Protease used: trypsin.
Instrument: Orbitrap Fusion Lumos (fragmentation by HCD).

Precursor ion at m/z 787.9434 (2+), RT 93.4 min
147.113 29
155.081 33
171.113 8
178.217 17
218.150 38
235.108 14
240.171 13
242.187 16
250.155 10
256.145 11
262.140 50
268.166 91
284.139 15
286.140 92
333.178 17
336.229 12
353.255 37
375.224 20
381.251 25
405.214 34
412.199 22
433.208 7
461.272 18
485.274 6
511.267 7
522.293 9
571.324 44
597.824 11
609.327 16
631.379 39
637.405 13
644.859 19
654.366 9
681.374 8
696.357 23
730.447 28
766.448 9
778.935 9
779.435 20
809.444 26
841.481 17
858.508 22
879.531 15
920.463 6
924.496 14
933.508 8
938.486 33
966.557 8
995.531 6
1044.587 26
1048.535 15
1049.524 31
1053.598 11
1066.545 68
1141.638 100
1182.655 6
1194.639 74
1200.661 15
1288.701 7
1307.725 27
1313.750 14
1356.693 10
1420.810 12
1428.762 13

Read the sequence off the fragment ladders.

The 2+ precursor ion, m/z 787.9434, has neutral mass 1573.872 Da.

From a start of water plus a proton (19.018), the y ions read from the C-terminal end:
y1 147.113: +128.095 = K
y2 262.140: +115.027 = D
y3 375.224: +113.084 = L/I
y4 522.293: +147.069 = F
y5 609.327: +87.034 = S
y6 696.357: +87.030 = S
y7 809.444: +113.087 = L/I
y8 938.486: +129.042 = E
y9 1066.545: +128.059 = Q
y10 1194.639: +128.094 = K
y11 1307.725: +113.086 = L/I
y12 1420.810: +113.085 = L/I
What remains between the final y ion and the whole peptide (MH+)? 154.07 = a gap (could be G + P, in either order)

Beginning at a proton (1.007), read the b ions from the N-terminus:
b2 155.081: +154.074 = a gap (could be G + P, in either order)
b3 268.166: +113.085 = L/I
b4 381.251: +113.085 = L/I
b6 637.405: +256.154 = a gap (could be K + Q, in either order)
b7 766.448: +129.043 = E
b8 879.531: +113.083 = L/I
b9 966.557: +87.026 = S
b10 1053.598: +87.041 = S
b11 1200.661: +147.063 = F
b12 1313.750: +113.089 = L/I
MH+ less water exceeds the last b ion by 243.12, corresponding to a gap (could be D + K, or G + W, or R + S, in either order)

These steps get as far as (154.074 Da)LLKQELSSFLDK, leaving the gaps open. Leu and Ile weigh the same, so both are written L.

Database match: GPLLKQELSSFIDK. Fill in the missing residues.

Gap 154.074 -> GP (154.074)
Whole peptide: calculated 1573.872 Da, measured 1573.872.

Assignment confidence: 99%
Peaks accounted for:
- y1, 147.113
- b2, 155.081
- int(SF), 235.108
- a3, 240.171
- int(LK), 242.187
- b3-H2O, 250.155
- y2, 262.140
- b3, 268.166
- a4, 353.255
- y3, 375.224
- b4, 381.251
- y4, 522.293
- y10 2+, 597.824
- y5, 609.327
- b6, 637.405
- y11 2+, 654.366
- y6, 696.357
- b7, 766.448
- precursor-H2O 2+, 778.935
- precursor-NH3 2+, 779.435
- y7, 809.444
- b8, 879.531
- y8, 938.486
- b9, 966.557
- y9-H2O, 1048.535
- y9-NH3, 1049.524
- b10, 1053.598
- y9, 1066.545
- b11-H2O, 1182.655
- y10, 1194.639
- b11, 1200.661
- y11, 1307.725
- b12, 1313.750
- y12, 1420.810
Another precursor seems to contribute: LGDFPWQVGIKDAK, 2+, precursor 787.42. Ions: b2 171.113, y2 218.150, b3 286.140, y3 333.178, b4 433.208, y4 461.272, y6 631.379, y7 730.447, y8 858.508, y9 1044.587, y10 1141.638, y11 1288.701, b12 1356.693